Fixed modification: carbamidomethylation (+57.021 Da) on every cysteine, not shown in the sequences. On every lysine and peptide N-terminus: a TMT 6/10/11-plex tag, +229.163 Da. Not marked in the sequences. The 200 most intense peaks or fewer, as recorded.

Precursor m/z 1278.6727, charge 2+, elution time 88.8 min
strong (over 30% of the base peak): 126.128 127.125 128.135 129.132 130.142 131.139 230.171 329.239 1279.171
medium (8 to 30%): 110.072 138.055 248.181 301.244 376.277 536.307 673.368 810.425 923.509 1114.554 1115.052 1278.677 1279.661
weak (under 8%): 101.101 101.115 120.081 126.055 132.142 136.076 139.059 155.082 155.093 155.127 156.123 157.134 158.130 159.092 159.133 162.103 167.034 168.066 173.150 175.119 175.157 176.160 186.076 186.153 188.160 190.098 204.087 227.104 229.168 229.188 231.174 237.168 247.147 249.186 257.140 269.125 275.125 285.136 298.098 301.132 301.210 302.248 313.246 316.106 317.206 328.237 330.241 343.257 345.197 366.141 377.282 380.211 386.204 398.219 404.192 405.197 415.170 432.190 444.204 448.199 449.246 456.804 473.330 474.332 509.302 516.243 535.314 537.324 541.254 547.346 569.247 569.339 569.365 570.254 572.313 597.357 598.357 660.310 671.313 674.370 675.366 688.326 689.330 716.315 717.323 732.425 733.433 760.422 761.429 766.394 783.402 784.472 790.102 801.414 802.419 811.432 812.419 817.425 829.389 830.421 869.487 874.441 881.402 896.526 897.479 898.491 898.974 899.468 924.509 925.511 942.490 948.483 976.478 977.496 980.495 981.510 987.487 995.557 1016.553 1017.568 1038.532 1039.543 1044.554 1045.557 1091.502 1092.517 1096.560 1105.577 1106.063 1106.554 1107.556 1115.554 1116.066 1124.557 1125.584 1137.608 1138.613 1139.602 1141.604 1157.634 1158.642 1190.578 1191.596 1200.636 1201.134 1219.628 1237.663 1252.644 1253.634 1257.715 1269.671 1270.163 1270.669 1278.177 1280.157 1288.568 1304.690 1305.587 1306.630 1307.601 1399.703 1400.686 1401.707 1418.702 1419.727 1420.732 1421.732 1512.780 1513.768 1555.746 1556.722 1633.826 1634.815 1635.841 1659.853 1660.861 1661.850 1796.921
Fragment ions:
  110.072 immonium H
  120.081 immonium F
  126.128 reporter ion
  127.125 reporter ion
  128.135 reporter ion
  129.132 reporter ion
  130.142 reporter ion
  131.139 reporter ion
  132.142 reporter ion isotope
  136.076 immonium Y
  155.082 int. PG
  230.171 cleaved tag
  231.174 cleaved tag isotope
  257.140 int. HF-CO
  269.125 int. PGN
  275.125 int. HH
  285.136 int. HF
  298.098 int. HC
  301.132 int. YH
  301.244 a1
  302.248 a1 isotope
  329.239 b1
  330.241 b1 isotope
  376.277 y1
  377.282 y1 isotope
  398.219 int. HFL
  432.190 int. PGNY
  448.199 int. YHF
  536.307 y2
  569.247 int. PGNYH
  569.365 a4
  570.254 int. PGNYH isotope
  597.357 b4
  598.357 b4 isotope
  673.368 y3
  674.370 y3 isotope
  716.315 int. PGNYHF
  717.323 int. PGNYHF isotope
  732.425 a5
  733.433 a5 isotope
  760.422 b5
  761.429 b5 isotope
  810.425 y4
  811.432 y4 isotope
  817.425 b12++
  869.487 a6
  897.479 b6
  923.509 y5
  924.509 y5 isotope
  925.511 y5 2nd isotope
  942.490 b14++
  980.495 y13++
  1016.553 a7
  1038.532 y6
  1039.543 y6 isotope
  1044.554 b7
  1045.557 b7 isotope
  1114.554 y16++
  1115.052 y16++ isotope
  1115.554 y16++ 2nd isotope
  1137.608 y7
  1138.613 y7 isotope
  1157.634 b8
  1158.642 b8 isotope
  1252.644 y8
  1269.671 parent-H2O++
  1270.163 parent-NH3++
  1270.669 parent-NH3++ isotope
  1304.690 b9
  1399.703 y9
  1401.707 b10-H2O
  1419.727 b10
  1420.732 b10 isotope
  1421.732 b10 2nd isotope
  1512.780 y10
  1633.826 b12
  1634.815 b12 isotope
  1659.853 y11
  1660.861 y11 isotope
  1661.850 y11 2nd isotope
  1796.921 y12
Potential peptides:
- VPGNYHFLFDVDLHHCK	99%
PTMs: only the fixed ones | Formula: C113[13C]8H176N28[15N]2O29S | Calculated mass: 2555.3149 Da | Precursor error: +6.2 ppm | Intensity explained: 70% | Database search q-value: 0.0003 | From protein: Protein HP-20 homolog (Q2KIT0) | Position in protein: 110-126 | Precursor neutral mass: 2555.331 Da

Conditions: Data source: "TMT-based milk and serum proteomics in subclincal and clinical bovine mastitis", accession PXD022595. Sample organism: Bos taurus. Cleaved with trypsin. Instrument | Q Exactive.